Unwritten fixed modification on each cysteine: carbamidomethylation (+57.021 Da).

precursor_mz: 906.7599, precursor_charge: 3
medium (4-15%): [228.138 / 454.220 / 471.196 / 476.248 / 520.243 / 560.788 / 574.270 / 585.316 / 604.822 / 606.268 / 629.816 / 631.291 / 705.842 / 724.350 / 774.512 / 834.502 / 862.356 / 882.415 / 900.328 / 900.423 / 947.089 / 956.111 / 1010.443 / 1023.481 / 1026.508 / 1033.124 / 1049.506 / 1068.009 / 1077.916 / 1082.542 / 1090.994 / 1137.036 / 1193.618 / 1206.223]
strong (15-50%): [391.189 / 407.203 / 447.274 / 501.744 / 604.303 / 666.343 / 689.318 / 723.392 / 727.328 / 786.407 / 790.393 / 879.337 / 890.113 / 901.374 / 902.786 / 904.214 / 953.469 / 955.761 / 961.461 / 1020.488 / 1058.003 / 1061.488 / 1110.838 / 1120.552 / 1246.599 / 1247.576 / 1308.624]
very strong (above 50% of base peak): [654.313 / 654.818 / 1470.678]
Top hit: none found
Observed mass: 2717.258 Da

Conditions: In terms of species, the sample is from Flavobacterium johnsoniae. Sample details: medium: CYE medium. Proteolysis: trypsin. Which instrument? timsTOF Pro.